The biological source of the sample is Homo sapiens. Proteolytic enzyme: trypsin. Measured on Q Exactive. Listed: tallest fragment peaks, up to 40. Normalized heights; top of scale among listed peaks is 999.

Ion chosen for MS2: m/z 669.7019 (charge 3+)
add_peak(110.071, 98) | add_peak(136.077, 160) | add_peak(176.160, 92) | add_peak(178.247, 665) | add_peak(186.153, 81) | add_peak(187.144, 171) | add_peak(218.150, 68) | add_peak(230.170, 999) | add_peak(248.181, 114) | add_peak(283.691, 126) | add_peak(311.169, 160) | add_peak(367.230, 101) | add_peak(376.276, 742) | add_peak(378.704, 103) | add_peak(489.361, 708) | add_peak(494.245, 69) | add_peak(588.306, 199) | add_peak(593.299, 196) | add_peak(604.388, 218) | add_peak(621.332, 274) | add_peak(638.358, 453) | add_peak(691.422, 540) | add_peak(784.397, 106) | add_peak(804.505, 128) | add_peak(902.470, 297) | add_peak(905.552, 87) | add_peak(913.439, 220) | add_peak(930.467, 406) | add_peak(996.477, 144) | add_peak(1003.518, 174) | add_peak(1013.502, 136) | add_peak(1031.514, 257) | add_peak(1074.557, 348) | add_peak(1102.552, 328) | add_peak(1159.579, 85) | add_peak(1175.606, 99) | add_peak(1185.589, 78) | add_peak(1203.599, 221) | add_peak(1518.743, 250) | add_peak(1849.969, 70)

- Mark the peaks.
  110.071 → imm(H)
136.077 → imm(Y)
230.170 → intact tag
311.169 → b(3)-NH3^2+
367.230 → b(1)
376.276 → y(1)
489.361 → y(2)
593.299 → b(8)-H2O^2+
604.388 → y(3)
621.332 → b(3)-NH3
638.358 → b(3)
691.422 → y(4)
784.397 → b(4)-NH3
804.505 → y(5)
902.470 → a(5)
905.552 → y(6)
913.439 → b(5)-NH3
930.467 → b(5)
1003.518 → a(6)
1013.502 → b(6)-H2O
1031.514 → b(6)
1074.557 → a(7)
1102.552 → b(7)
1175.606 → a(8)
1185.589 → b(8)-H2O
1203.599 → b(8)
1518.743 → b(11)

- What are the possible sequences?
  (tmt)-HRDYETATLSDIK(tmt)
Probability correct: 99%